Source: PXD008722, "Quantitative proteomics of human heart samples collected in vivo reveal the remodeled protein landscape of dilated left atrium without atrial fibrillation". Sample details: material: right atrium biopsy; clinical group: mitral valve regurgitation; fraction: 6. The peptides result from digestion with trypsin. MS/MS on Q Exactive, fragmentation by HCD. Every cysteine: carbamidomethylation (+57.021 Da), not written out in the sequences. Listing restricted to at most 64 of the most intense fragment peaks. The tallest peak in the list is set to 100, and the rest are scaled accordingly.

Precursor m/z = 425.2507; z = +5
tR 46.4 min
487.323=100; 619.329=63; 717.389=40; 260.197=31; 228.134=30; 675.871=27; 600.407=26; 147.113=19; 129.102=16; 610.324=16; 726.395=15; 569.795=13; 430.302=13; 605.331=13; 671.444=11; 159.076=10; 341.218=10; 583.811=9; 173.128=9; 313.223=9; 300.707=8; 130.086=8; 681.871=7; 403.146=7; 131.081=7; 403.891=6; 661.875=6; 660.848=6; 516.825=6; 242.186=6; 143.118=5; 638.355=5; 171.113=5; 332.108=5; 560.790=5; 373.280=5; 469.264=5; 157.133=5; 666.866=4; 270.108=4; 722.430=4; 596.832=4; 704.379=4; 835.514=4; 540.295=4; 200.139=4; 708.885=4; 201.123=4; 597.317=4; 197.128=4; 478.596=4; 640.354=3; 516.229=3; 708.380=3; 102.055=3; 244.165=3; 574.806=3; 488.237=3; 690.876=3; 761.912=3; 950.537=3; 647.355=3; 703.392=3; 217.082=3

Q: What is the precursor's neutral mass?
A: That works out to 2121.217 Da: (m/z − 1.00728) × 5.

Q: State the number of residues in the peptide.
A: A total of 21 residues.

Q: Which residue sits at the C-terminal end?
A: Lysine [K].

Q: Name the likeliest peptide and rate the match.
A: ASEDLKKHGATVLTALGGILK
Match confidence: 99%

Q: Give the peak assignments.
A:
* 487.323 = y5
* 619.329 = b12(2+)
* 717.389 = b14-H2O(2+)
* 260.197 = y2
* 228.134 = internal LGG
* 675.871 = b13(2+)
* 600.407 = y6
* 147.113 = y1
* 129.102 = y1-H2O
* 610.324 = b12-H2O(2+)
* 726.395 = b14(2+)
* 569.795 = b11(2+)
* 430.302 = y4
* 671.444 = y7
* 159.076 = b2
* 341.218 = internal LGGI
* 173.128 = internal TV-CO
* 300.707 = y6(2+)
* 130.086 = y1-NH3
* 403.146 = b4
* 131.081 = a2
* 242.186 = y2-H2O
* 143.118 = internal LG-CO
* 171.113 = internal LG
* 332.108 = internal SED
* 560.790 = b11-H2O(2+)
* 373.280 = y3
* 666.866 = b13-H2O(2+)
* 270.108 = b3-H2O
* 201.123 = internal TV
* 516.229 = b5
* 102.055 = immonium E
* 244.165 = y5(2+)
* 488.237 = a5
* 761.912 = b15(2+)
* 217.082 = internal SE

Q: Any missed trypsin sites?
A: The sequence shows 2: after K6 and K7.

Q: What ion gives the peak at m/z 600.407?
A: m/z 600.407 is assigned as y6, that is, the last 6 residues (LGGILK), charge 1+.

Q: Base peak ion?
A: Peak m/z 487.323 -> y5: the last 5 residues (GGILK), charge 1+.